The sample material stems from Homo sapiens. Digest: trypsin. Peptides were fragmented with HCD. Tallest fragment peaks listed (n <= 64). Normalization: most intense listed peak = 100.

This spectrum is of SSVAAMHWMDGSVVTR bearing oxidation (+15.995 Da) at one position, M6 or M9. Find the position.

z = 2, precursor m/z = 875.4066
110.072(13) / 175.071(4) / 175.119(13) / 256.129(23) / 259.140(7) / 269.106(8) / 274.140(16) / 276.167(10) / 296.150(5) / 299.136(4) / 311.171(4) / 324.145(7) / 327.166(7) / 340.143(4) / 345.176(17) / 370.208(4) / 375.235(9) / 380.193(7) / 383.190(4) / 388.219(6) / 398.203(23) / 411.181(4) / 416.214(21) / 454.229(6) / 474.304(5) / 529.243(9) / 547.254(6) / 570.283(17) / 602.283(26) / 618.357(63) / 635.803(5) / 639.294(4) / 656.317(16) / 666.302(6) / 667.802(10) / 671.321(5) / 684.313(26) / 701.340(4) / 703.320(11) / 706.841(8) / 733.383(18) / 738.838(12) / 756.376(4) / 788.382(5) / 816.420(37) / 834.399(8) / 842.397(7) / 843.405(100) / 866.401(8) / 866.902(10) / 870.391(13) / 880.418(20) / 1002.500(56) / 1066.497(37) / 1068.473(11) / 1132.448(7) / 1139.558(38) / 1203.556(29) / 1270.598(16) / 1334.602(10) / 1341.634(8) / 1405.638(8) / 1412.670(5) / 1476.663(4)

The residue carrying it is M9: SSVAAMHWM(ox)DGSVVTR. Take b7 at 684.313, y9 at 1066.497 and y10 at 1203.556: this evidence fits M9 and not M6.

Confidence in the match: 99%
Interpreted peaks:
110.07 → imm H
175.07 → b2
175.12 → y1
256.13 → b3-18
259.14 → y2-17
269.11 → int. MH
274.14 → b3
276.17 → y2
296.15 → int. HW-28
324.15 → int. HW
327.17 → b4-18
340.14 → int. AMH
345.18 → b4
375.24 → y3
388.22 → a5
398.20 → b5-18
411.18 → int. AAMH
416.21 → b5
474.30 → y4
529.24 → b6-18
547.25 → b6
570.28 → y10-64^2
602.28 → y10^2
618.36 → y6
635.80 → y11-64^2
656.32 → a7
666.30 → b7-18
667.80 → y11^2
671.32 → y12-64^2
684.31 → b7
703.32 → y12^2
706.84 → y13-64^2
733.38 → y7
738.84 → y13^2
816.42 → y8-64
842.40 → a8
843.41 → prec-64^2
866.40 → prec-18^2
866.90 → prec-18^2 13C
870.39 → b8
880.42 → y8
1002.50 → y9-64
1066.50 → y9
1132.45 → b10
1139.56 → y10-64
1203.56 → y10
1270.60 → y11-64
1334.60 → y11
1341.63 → y12-64
1405.64 → y12
1412.67 → y13-64
1476.66 → y13